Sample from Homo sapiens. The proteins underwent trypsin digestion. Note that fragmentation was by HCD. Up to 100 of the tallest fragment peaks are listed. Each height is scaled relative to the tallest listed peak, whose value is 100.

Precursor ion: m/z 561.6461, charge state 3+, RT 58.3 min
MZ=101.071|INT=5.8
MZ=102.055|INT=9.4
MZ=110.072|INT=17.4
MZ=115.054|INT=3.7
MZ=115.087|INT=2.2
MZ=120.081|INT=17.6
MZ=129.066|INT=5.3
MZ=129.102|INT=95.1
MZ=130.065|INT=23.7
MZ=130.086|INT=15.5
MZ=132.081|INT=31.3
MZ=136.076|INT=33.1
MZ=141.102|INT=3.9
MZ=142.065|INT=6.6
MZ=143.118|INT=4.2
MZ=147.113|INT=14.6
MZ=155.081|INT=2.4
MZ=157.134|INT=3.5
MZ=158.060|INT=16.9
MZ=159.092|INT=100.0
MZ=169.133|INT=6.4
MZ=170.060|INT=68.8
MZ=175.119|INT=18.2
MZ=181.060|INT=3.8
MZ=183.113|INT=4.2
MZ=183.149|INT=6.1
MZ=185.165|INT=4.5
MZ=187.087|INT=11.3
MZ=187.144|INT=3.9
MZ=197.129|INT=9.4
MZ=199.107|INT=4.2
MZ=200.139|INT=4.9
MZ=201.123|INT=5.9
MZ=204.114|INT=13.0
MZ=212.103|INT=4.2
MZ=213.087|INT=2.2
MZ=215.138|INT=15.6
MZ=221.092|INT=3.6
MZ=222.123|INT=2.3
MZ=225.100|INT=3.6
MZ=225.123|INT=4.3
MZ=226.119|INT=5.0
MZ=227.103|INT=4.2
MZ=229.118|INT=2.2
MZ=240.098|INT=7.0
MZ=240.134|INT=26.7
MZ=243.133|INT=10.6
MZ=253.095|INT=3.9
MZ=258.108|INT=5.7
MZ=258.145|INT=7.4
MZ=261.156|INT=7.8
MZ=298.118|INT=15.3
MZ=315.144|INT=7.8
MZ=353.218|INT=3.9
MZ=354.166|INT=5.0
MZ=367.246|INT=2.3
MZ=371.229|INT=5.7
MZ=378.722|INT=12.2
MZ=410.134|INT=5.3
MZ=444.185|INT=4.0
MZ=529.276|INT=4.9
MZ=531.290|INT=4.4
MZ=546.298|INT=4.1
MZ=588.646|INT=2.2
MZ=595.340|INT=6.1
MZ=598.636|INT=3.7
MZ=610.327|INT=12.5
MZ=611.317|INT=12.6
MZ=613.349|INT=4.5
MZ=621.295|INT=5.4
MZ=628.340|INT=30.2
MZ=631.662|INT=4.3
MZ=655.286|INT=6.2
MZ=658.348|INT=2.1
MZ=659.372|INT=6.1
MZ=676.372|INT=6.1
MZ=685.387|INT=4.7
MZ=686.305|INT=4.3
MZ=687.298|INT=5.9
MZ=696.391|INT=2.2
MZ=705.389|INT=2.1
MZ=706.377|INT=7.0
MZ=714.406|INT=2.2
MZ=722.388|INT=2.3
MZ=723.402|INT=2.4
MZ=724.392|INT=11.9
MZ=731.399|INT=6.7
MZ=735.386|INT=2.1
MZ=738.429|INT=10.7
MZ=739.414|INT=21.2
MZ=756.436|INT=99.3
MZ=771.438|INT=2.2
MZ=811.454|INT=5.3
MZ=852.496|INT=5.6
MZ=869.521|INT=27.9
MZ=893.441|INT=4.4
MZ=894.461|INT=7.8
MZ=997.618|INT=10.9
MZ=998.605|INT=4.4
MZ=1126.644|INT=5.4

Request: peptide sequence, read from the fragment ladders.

For precursor m/z 561.6461 and charge 3+: neutral mass 1681.916 Da.

We read the y series from the C-terminus, starting from water plus a proton (19.018):
y1 147.113: +128.095 = K
y2 261.156: +114.043 = N
y4 546.298: +285.142 = a mass that would fit E + R, or V + W
y5 659.372: +113.074 = L/I
y6 756.436: +97.064 = P
y7 869.521: +113.085 = L/I
y8 997.618: +128.097 = K
y9 1126.644: +129.026 = E
Interval from the last y ion to the full peptide (MH+): 556.28 = residues not identified by this step

b series, read from the N-terminus, starting from a proton (1.007):
b2 315.144: +314.137 = a mass that would fit Q + W
b3 444.185: +129.041 = E
b5 686.305: +242.120 = a mass that would fit E + L/I, or K + N, or N + Q

From b 444.185, y 1126.644 and the neutral mass: 113.10 = L/I

From these steps alone: [314.137 Da]ELEKLPL[285.142 Da]NK. I and L are not distinguished.

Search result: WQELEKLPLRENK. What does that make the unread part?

WQ weighs 314.138, for the gap of 314.137.
RE weighs 285.144, for the gap of 285.142.
The peptide's calculated mass is 1681.915 Da.

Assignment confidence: confident
Identified fragments: 159.092 imm W | 756.436 y6 | 129.102 y1-H2O | 869.521 y7 | 739.414 y6-NH3 | 130.086 y1-NH3 | 298.118 b2-NH3 | 147.113 y1 | 610.327 internal-PLREN | 378.722 y6++ | 187.087 y3-NH3++ | 997.618 y8 | 738.429 y6-H2O | 102.055 imm E | 315.144 b2 | 261.156 y2 | 659.372 y5 | 676.372 y11-NH3++ | 101.071 imm Q | 371.229 internal-LEK | 852.496 y7-NH3 | 1126.644 y9 | 529.276 y4-NH3 | 686.305 b5 | 546.298 y4 | 444.185 b3 | 353.218 internal-LEK-H2O | 367.246 internal-PLR